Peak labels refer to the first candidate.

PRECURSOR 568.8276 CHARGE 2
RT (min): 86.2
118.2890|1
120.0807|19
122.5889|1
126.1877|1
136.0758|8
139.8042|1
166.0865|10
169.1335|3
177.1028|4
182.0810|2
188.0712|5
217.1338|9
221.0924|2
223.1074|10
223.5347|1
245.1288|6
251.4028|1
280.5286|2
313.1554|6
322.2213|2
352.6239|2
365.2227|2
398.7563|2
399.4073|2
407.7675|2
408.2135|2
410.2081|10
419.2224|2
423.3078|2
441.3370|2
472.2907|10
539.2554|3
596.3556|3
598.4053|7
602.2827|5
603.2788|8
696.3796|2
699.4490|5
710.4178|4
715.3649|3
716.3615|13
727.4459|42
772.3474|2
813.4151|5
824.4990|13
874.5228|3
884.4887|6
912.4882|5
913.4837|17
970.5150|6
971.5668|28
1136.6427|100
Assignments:
y1 +F	166.09
y2 +F	313.16
y3 +P	410.21
y4 +E	539.26
b5	598.41
b6 +E	727.45
b7 +P	824.50
b8 +F	971.57
b6-NH3	710.42
a6	699.45
p	1136.64
immonium F	120.08
Rank 1: RSKLIEPFF [confident]
Modifications: none
Molecular formula: C55H85N13O13
Calculated mass: 1135.6390 Da
Precursor mass error: +1.5 ppm
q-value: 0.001
From protein: Poly(A)-specific ribonuclease PARN (PARN, O95453)
Residues: 411-419
Protein's organism: Homo sapiens
Measured neutral mass: 1135.641 Da

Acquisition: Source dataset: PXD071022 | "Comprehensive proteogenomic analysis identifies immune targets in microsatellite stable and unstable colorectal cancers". Source organism: Homo sapiens. HLA class I immunopeptidomics of primary colorectal tumours was combined with matched RNA-seq. The aim was to find tumour-associated and aberrantly expressed tumour-specific antigens, and to test whether microsatellite-stable tumours are antigen poor compared with microsatellite-unstable ones. Each tumour gave one immunoprecipitation, injected twice. Sample details: material: primary tumor tissue (colon); clinical group: colorectal adenocarcinoma; extract: HLA class I peptides (W6/32 immunoprecipitation). Note that the peptides were measured with no protease digestion. Analysis was carried out on Orbitrap Ascend.